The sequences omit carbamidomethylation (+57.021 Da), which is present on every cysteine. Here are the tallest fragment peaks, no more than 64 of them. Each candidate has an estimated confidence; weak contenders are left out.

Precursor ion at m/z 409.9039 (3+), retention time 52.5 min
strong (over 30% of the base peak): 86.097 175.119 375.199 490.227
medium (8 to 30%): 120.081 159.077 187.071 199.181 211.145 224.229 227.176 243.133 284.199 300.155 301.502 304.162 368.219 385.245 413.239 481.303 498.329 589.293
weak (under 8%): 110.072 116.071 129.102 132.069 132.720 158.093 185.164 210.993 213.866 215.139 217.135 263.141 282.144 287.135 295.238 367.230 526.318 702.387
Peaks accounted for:
175.12  y1 +R
304.16  y2 +E
375.20  y3 +A
490.23  y4 +D
589.29  y5 +V
227.18  b2 +IL
413.24  b4 +EG
158.09  y1-NH3
287.14  y2-NH3
199.18  a2
385.25  a4
159.08  internal-EG-CO
187.07  internal-EG
215.14  internal-LE-CO
243.13  internal-LE
282.14  internal-LEG-H2O
284.20  internal-GLL
300.16  internal-LEG
86.10  immonium L/I
Match: ILEGLLVDAER
Reliability: 0.99
Lower-ranked matches: none close
Calculated monoisotopic mass: 1226.6871 Da | Mass error: +2.3 ppm | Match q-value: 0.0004 | Source protein: Pup--protein ligase (pafA, A0ABY6I4L8) | Protein's organism: Streptomyces peucetius

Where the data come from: Organism of origin: Streptomyces peucetius subsp. caesius. Proteins were digested with trypsin. Acquired on Q Exactive HF with HCD.